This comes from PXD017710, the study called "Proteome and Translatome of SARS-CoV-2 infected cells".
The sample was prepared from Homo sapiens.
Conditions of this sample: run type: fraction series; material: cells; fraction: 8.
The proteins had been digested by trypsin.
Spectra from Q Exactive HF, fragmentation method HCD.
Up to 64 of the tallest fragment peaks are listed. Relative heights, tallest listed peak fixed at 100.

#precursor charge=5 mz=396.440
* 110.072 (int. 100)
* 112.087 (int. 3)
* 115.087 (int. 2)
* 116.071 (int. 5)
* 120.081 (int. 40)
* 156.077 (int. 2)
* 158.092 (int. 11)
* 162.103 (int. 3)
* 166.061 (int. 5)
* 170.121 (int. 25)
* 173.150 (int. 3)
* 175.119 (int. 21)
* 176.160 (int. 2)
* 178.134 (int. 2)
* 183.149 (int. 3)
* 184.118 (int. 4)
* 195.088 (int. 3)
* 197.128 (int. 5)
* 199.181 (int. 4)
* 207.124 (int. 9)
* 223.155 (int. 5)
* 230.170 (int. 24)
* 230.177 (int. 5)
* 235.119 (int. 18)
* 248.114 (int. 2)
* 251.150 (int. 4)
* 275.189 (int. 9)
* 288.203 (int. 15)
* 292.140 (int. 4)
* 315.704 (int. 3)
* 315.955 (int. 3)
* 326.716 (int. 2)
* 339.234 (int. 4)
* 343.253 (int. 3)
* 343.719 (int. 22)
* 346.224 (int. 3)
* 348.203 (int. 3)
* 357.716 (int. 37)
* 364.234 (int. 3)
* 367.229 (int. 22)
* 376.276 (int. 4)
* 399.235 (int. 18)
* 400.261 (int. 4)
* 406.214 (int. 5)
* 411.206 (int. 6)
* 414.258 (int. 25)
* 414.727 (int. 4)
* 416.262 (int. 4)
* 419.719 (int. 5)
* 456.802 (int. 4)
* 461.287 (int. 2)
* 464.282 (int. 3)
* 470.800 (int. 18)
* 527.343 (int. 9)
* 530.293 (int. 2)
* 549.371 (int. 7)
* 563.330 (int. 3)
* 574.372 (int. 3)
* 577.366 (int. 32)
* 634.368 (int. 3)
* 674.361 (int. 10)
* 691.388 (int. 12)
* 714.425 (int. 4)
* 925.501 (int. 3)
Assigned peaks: 175.119: y1 | 288.203: y2 | 416.262: y3 | 563.330: y4 | 634.368: y5 | 691.388: y6 | 414.727: y7^2+ | 925.501: y8 | 367.229: b1 | 184.118: b1^2+ | 464.282: b2 | 577.366: b3 | 714.425: b4 | 357.716: b4^2+ | 414.258: b5^2+ | 470.800: b6^2+ | 527.343: b7^2+ | 158.092: y1-17 | 399.235: y3-17 | 674.361: y6-17 | 406.214: y7-17^2+ | 339.234: a1 | 549.371: a3 | 195.088: internal-HG | 207.124: internal-PH-28 | 223.155: internal-LH-28 | 235.119: internal-PH | 251.150: internal-LH | 292.140: internal-PHG | 348.203: internal-PLH | 364.234: internal-LHL | 461.287: internal-PLHL | 574.372: internal-PLHLL | 110.072: imm. H | 112.087: imm. R-17 | 120.081: imm. F | 230.170: intact tag
Best match: [TMT6plex]-HPLHLLIPHGAFQIR
Probability: 0.99
Chemical formula: C91[13C]4H149N26[15N]O19
Calculated mass: 1977.1628 Da
Explained intensity: 78%
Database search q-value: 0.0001
Source protein: RNA ligase 1 (RLIG1, Q8N999)
Protein positions: 213-227
Protein's organism: Homo sapiens